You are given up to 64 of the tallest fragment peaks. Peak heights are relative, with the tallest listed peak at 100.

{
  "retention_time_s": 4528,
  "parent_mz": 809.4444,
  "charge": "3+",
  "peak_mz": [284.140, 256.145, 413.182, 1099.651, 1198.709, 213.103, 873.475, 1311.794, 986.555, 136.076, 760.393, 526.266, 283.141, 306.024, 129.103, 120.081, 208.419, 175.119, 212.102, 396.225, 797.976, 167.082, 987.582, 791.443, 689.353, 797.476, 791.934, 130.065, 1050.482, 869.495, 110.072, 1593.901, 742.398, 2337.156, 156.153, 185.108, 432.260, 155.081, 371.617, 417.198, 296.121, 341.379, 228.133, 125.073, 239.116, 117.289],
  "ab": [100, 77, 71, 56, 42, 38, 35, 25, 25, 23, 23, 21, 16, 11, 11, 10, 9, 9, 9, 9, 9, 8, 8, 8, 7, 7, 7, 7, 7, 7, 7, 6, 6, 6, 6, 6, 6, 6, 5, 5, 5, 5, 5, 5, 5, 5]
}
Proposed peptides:
- [Delta:H(2)C(2)]-AWELYGSPNALVLLIAQEKER, probability 90%
PTMs: an acetaldehyde adduct on the N-terminus | Monoisotopic mass: 2425.3005 Da | Error: +4.5 ppm | Share of listed intensity explained: 75% | Bond coverage: 14 of 20 | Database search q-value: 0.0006 | From protein: Glutathione synthetase (GSS, P48637) | Taxon: Homo sapiens | Precursor neutral mass: 2425.311 Da | Residues whose order the peaks leave open: A1-W2, G6-S7, P8-A10, Q17-E18, K19-E20
Marked peaks: 175.12 is y1; 432.26 is y3; 689.35 is y5; 760.39 is y6; 873.48 is y7; 986.56 is y8; 1099.65 is y9; 1198.71 is y10; 1311.79 is y11; 1593.90 is y14; 797.48 is y14++; 869.50 is y16++; 284.14 is b2; 413.18 is b3; 526.27 is b4; 742.40 is y6-H2O; 256.15 is a2; 212.10 is internal PN; 283.14 is internal PNA; 396.23 is internal PNAL; 136.08 is imm. Y; 797.98 is y14++ 13C

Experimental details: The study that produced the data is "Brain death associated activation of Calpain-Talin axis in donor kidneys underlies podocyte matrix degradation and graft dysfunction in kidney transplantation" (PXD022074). Material from Homo sapiens was analysed. Sample conditions: run type: fraction series; material: kidney cortex biopsy, pooled; fraction: gel slice 13. Protease: trypsin. Spectra from Q Exactive HF.